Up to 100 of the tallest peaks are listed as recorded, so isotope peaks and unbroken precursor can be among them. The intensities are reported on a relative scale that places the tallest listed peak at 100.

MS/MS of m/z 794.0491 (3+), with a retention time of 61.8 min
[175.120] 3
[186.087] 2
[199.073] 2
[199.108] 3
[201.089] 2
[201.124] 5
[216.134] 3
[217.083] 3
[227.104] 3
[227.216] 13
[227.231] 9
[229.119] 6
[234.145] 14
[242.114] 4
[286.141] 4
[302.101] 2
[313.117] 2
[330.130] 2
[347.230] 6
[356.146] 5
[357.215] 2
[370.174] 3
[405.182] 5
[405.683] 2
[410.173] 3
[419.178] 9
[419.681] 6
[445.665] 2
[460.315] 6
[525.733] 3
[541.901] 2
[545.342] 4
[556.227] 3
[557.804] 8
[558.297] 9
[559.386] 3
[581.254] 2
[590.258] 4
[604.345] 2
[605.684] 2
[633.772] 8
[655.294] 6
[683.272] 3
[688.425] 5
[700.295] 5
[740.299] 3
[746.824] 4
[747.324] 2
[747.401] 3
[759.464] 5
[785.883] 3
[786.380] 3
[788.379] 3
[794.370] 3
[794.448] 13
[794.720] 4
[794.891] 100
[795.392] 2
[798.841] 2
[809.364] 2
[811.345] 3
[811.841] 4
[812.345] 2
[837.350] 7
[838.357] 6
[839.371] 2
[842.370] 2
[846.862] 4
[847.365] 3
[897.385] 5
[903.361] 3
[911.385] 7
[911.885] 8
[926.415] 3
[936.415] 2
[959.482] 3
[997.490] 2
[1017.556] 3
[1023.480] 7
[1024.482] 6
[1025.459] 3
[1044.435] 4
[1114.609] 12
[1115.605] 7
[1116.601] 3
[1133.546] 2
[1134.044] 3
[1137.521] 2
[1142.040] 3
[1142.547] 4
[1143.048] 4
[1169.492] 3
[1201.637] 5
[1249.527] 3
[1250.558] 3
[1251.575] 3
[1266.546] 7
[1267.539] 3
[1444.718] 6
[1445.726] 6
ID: PGSGAESNHVNESPEEAEVLLSK
Confidence: 99%
Share of listed intensity explained: 51%
Bonds covered: 17 of 22
Protein: ATP-binding cassette sub-family C member 3 isoform X1 (abcc3, A0A8M3AXY3)
Position in protein: 280-302
Order taken from the database: G2-S3, G4-A5, E6-N8, S22-K23
Identified fragments: 234.145 [y2], 347.230 [y3], 460.315 [y4], 559.386 [y5], 688.425 [y6], 759.464 [y7], 1017.556 [y9], 1114.609 [y10], 557.804 [y10++], 1201.637 [y11], 1444.718 [y13], 1142.040 [y22++], 242.114 [b3], 370.174 [b5], 700.295 [b8], 837.350 [b9], 419.178 [b9++], 936.415 [b10], 525.733 [b11++], 590.258 [b12++], 1266.546 [b13], 633.772 [b13++], 746.824 [b15++], 811.345 [b16++], 846.862 [b17++], 911.385 [b18++], 216.134 [y2-H2O], 997.490 [y18-NH3++], 1133.546 [y22-NH3++], 683.272 [b8-NH3], 410.173 [b9-H2O++], 581.254 [b12-H2O++], 1249.527 [b13-NH3], 788.379 [precursor-NH3+++], 199.073 [internal ES-H2O], 199.108 [internal PE-CO], 201.089 [internal AE], 201.124 [internal LS], 217.083 [internal ES], 227.104 [internal PE], 229.119 [internal EV], 330.130 [internal EEA], 356.146 [internal PEE], 556.227 [internal PEEAE], 655.294 [internal PEEAEV], 419.681 [b9++ isotope], 747.324 [b15++ isotope], 811.841 [b16++ isotope], 812.345 [b16++ 2nd isotope], 838.357 [b9 isotope], 847.365 [b17++ isotope], 911.885 [b18++ isotope], 1115.605 [y10 isotope], 1116.601 [y10 2nd isotope], 1134.044 [y22-NH3++ isotope], 1142.547 [y22++ isotope], 1143.048 [y22++ 2nd isotope], 1267.539 [b13 isotope], 1445.726 [y13 isotope]

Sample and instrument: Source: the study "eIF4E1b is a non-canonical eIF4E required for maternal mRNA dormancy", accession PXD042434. Organism: Danio rerio. Proteins were digested with trypsin. Fragmentation type: HCD.